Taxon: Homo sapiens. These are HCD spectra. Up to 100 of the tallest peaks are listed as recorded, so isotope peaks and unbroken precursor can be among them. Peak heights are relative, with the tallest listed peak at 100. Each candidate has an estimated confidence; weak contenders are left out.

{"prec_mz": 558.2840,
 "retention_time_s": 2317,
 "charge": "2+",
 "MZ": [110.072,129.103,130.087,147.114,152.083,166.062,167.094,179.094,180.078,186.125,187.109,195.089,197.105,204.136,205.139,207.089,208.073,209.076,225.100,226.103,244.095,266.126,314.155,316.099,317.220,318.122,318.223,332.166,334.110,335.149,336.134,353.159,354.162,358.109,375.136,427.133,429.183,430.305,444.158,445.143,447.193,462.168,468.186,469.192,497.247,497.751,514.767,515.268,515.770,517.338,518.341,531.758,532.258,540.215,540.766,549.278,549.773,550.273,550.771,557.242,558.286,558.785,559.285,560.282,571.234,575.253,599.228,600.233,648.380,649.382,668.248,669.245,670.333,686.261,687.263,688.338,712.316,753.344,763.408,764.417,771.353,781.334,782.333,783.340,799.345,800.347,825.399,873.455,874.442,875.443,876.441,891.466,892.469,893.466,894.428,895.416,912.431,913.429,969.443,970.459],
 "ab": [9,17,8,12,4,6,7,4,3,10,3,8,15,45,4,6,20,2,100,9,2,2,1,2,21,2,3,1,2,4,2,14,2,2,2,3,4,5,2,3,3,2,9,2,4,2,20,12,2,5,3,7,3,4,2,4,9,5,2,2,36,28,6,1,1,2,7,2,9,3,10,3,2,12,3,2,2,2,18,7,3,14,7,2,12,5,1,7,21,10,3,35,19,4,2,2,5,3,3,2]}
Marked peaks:
147.114	y1
204.136	y2
317.220	y3
430.305	y4
517.338	y5
648.380	y6
763.408	y7
891.466	y8
514.767	y9++
225.100	b2
353.159	b3
468.186	b4
599.228	b5
686.261	b6
799.345	b7
912.431	b8
129.103	y1-H2O
130.087	y1-NH3
186.125	y2-H2O
187.109	y2-NH3
873.455	y8-H2O
874.442	y8-NH3
207.089	b2-H2O
335.149	b3-H2O
336.134	b3-NH3
668.248	b6-H2O
781.334	b7-H2O
894.428	b8-H2O
197.105	a2
571.234	a5
771.353	a7
549.278	precursor-H2O++
549.773	precursor-NH3++
558.286	precursor++
244.095	int(QD)
266.126	int(HQ)
314.155	int(MSL-H2O)
316.099	int(DMS-H2O)
332.166	int(MSL)
334.110	int(DMS)
375.136	int(QDM)
447.193	int(DMSL)
462.168	int(QDMS)
110.072	immonium H
205.139	y2 isotope
226.103	b2 isotope
318.223	y3 isotope
354.162	b3 isotope
469.192	b4 isotope
515.268	y9++ isotope
515.770	y9++ 2nd isotope
518.341	y5 isotope
550.273	precursor-NH3++ isotope
550.771	precursor-NH3++ 2nd isotope
558.785	precursor++ isotope
559.285	precursor++ 2nd isotope
600.233	b5 isotope
649.382	y6 isotope
669.245	b6-H2O isotope
687.263	b6 isotope
764.417	y7 isotope
782.333	b7-H2O isotope
783.340	b7-H2O 2nd isotope
800.347	b7 isotope
875.443	y8-NH3 isotope
876.441	y8-NH3 2nd isotope
892.469	y8 isotope
893.466	y8 2nd isotope
913.429	b8 isotope
Best hit: SHQDMSLLGK (prob. 0.99)
Mass error: +8.4 ppm
Intensity explained: 86%
Cleavages seen: 9 of 9
Protein match: Interleukin-20 receptor subunit alpha (IL20RA, Q9UHF4)
Location: 323-332
Protein's organism: Homo sapiens
Precursor neutral mass: 1114.553 Da